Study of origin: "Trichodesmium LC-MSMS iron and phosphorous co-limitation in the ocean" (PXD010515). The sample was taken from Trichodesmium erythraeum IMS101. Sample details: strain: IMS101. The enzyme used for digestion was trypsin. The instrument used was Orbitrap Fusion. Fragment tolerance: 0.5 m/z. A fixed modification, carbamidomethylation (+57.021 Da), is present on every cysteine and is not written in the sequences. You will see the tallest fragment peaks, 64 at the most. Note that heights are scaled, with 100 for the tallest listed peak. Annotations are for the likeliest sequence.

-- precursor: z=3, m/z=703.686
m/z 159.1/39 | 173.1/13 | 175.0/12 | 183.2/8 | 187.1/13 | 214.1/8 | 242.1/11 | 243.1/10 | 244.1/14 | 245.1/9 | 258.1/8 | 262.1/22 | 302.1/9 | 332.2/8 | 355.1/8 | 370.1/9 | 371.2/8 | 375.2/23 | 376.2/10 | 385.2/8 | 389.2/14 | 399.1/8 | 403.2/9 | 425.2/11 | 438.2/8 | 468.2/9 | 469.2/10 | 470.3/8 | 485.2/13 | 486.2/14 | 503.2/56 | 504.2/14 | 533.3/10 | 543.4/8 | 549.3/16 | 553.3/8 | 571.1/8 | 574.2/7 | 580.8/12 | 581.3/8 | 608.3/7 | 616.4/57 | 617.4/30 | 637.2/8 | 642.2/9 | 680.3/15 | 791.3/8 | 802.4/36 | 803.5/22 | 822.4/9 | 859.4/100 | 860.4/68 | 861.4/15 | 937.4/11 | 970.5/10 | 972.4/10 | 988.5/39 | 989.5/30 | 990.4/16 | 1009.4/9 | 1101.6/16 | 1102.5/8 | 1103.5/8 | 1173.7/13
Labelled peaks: W immonium 159.1 | b2 173.1 | y1 175.0 | y2 262.1 | b3-H2O 302.1 | y3 375.2 | b4-H2O 403.2 | y4-H2O 485.2 | y4-NH3 486.2 | y4 503.2 | y4 isotope 504.2 | b5 549.3 | y5 616.4 | y5 isotope 617.4 | b6 680.3 | b7-NH3 791.3 | y6 802.4 | y6 isotope 803.5 | y7 859.4 | y7 isotope 860.4 | b8 937.4 | y8-H2O 970.5 | y8 988.5 | y8 isotope 989.5 | y9 1101.6 | y9 isotope 1102.5
Proposed sequence: ATFTQMQEALEGWLQLSR (99%)
Modified residues: none
Formula: C93H145N25O29S
Calculated monoisotopic mass: 2108.0361 Da
Intensity explained: 65%
From protein: Uncharacterized protein (Tery_1093, Q116W5)
Position in protein: 1293-1310
Neutral mass: 2108.036 Da
Residues the ladder does not order: A1-T2, F3-Q5, Q7-E8